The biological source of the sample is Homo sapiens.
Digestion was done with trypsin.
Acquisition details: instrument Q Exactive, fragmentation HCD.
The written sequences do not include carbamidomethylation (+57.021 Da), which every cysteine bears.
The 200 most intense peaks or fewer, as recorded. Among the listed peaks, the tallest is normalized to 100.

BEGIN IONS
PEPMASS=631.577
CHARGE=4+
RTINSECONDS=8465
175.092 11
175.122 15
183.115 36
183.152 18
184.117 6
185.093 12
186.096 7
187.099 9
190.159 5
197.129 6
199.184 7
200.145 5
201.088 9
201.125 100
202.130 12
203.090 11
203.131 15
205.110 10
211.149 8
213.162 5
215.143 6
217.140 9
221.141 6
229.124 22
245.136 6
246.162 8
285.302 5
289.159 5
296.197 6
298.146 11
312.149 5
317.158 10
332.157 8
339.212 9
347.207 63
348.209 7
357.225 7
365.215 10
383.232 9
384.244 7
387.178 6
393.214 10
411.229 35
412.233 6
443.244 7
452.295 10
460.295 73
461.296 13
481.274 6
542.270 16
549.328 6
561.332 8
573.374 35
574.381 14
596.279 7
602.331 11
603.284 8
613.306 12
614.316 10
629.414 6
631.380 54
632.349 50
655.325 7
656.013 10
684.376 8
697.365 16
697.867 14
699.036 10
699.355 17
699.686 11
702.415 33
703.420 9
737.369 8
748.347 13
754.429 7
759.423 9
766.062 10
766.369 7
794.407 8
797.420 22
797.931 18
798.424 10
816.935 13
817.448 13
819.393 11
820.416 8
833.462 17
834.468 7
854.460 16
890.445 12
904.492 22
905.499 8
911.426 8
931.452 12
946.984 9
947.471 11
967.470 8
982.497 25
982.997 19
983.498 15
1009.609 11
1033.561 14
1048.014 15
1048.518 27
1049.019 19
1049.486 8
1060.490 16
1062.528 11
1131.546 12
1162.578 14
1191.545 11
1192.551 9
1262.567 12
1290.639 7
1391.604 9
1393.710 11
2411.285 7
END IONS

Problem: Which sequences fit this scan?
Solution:
* EVSLMAEMDKVKEEAMEILTAR - very high

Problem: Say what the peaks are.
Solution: 175.12 = y1; 347.21 = y3; 460.30 = y4; 573.37 = y5; 702.42 = y6; 833.46 = y7; 904.49 = y8; 1162.58 = y10; 759.42 = y13(2+); 816.94 = y14(2+); 946.98 = y16(2+); 982.50 = y17(2+); 655.33 = y17(3+); 1048.01 = y18(2+); 911.43 = b16(2+); 411.23 = b4-18; 542.27 = b5-18; 613.31 = b6-18; 201.13 = a2; 202.13 = a2 iso1; 348.21 = y3 iso1; 412.23 = b4-18 iso1; 461.30 = y4 iso1; 574.38 = y5 iso1; 703.42 = y6 iso1; 834.47 = y7 iso1; 905.50 = y8 iso1; 983.00 = y17(2+) iso1; 983.50 = y17(2+) iso2; 1048.52 = y18(2+) iso1; 1049.02 = y18(2+) iso2

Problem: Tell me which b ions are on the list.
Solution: b16.

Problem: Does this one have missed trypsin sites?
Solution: Yes, 2: after K10 and K12.